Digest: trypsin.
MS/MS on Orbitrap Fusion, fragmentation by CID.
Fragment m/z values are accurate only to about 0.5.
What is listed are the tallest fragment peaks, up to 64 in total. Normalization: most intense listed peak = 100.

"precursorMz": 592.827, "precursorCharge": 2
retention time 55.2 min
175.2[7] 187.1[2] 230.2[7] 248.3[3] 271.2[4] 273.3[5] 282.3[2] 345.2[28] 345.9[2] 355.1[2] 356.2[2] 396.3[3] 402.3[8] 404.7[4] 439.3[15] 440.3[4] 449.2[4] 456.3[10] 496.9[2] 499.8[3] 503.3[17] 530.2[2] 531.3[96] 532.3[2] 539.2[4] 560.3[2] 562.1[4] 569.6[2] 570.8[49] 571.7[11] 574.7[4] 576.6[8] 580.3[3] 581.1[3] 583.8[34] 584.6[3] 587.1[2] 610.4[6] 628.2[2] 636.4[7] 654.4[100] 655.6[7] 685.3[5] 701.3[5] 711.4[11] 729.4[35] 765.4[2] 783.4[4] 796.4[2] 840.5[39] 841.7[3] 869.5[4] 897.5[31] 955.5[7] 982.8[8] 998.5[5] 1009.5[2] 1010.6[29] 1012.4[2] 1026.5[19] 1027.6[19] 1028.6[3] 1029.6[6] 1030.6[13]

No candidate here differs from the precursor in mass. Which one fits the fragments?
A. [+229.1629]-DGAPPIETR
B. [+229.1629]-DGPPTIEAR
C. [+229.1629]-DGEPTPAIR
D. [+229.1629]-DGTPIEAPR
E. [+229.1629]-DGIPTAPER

[+229.1629]-DGEPTPAIR (C).

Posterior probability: 0.99
Peak labels: 175.2 y1+, 456.3 y4+, 654.4 y6+, 783.4 y7+, 840.5 y8+, 345.2 b1+, 402.3 b2+, 531.3 b3+, 628.2 b4+, 729.4 b5+, 897.5 b7+, 1010.6 b8+, 271.2 y2-NH3+, 439.3 y4-NH3+, 636.4 y6-H2O+, 765.4 y7-H2O+, 610.4 b4-H2O+, 711.4 b5-H2O+, 503.3 a3+, 869.5 a7+, 583.8 prec-H2O++, 440.3 y4-NH3+ iso1, 532.3 b3+ iso1, 655.6 y6+ iso1